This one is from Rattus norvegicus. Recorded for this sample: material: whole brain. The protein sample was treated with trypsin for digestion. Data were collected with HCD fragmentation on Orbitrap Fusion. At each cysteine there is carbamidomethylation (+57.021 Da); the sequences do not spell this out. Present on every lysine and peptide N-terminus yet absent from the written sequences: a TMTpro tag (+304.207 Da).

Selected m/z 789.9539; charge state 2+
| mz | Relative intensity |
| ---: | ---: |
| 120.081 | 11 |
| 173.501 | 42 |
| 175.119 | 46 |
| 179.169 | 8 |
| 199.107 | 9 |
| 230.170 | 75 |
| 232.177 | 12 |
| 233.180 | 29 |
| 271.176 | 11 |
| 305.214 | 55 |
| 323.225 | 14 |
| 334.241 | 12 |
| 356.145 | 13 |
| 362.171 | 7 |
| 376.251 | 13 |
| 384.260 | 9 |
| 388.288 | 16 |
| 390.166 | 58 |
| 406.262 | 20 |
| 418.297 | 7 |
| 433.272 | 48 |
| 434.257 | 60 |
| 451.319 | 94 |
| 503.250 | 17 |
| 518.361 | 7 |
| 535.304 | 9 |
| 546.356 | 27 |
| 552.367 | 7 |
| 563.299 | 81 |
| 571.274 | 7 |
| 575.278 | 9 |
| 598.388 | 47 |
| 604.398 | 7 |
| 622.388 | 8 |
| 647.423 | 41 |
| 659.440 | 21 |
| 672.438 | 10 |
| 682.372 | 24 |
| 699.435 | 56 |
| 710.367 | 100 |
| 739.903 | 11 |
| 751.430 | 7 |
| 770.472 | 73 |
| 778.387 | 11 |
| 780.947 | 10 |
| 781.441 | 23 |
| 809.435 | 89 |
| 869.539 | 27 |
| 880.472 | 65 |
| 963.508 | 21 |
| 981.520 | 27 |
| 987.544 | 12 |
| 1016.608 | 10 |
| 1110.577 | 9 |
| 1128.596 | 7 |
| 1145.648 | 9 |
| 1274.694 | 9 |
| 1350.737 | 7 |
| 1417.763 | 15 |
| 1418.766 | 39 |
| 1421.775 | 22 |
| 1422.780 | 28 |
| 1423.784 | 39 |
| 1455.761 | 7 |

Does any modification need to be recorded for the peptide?
No.

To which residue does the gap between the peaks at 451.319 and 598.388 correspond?
Taking the difference yields 147.069, in agreement with phenylalanine (F), residue mass 147.068.

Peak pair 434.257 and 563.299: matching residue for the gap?
For a gap of 129.042, the match is glutamate (E), with residue mass 129.043.

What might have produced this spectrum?
1. EEFVATFK - 99%

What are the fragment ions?
120.08 is imm(F); 305.21 is cleaved tag; 406.26 is a1; 434.26 is b1; 451.32 is y1; 535.30 is a2; 563.30 is b2; 598.39 is y2; 682.37 is a3; 699.44 is y3; 710.37 is b3; 770.47 is y4; 780.95 is parent-H2O 2+; 781.44 is parent-NH3 2+; 809.44 is b4; 869.54 is y5; 880.47 is b5; 963.51 is b6-H2O; 981.52 is b6; 1016.61 is y6; 1110.58 is b7-H2O; 1128.60 is b7; 1145.65 is y7
Probable second peptide in the scan: SGVDDHPEELSLLVPTSDR, charge 3, m/z 790.74; its peaks: 175.12 is y1; 575.28 is y5; 778.39 is b5; 987.54 is y9; 1455.76 is y13